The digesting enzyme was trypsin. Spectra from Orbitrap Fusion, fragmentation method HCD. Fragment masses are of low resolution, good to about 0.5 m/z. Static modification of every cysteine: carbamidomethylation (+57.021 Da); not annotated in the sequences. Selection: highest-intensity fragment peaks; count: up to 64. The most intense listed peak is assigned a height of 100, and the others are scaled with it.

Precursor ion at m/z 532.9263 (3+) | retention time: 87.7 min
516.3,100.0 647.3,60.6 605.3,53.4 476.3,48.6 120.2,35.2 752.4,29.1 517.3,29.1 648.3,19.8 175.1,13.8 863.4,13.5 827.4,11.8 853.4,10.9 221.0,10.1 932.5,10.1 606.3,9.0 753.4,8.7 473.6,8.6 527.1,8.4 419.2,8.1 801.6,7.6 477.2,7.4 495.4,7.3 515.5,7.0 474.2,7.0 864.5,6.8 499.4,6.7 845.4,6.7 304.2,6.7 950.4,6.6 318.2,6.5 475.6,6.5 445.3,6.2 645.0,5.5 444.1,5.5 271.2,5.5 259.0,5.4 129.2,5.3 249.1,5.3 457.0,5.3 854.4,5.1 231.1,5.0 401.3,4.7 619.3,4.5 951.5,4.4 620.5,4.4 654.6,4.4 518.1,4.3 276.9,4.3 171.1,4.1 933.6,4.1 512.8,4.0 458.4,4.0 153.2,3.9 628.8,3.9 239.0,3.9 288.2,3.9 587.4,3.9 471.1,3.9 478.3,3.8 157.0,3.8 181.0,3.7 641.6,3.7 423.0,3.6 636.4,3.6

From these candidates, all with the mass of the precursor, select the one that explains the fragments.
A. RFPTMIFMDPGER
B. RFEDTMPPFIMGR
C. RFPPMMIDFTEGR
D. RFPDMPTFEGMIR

D
In terms of matched b and y ions, the counts are 8 for A, 5 for B, 9 for C and 17 for D.

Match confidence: confident, 99%
Fragment annotation:
imm. F 120.2
a1+ 129.2
y1+ 175.1
y2-NH3+ 271.2
y2+ 288.2
b2+ 304.2
y3+ 419.2
y4+ 476.3
y4+ isotope 477.2
b4+ 516.3
b4+ isotope 517.3
precursor-H2O+++ 527.1
y5-H2O+ 587.4
y5+ 605.3
y5+ isotope 606.3
b5+ or y11++ 647.3
y6+ 752.4
y6+ isotope 753.4
b7-H2O+ 827.4
b7+ 845.4
y7+ 853.4
y7+ isotope 854.4
y8-H2O+ 932.5
y8-H2O+ isotope 933.6
y8+ 950.4
y8+ isotope 951.5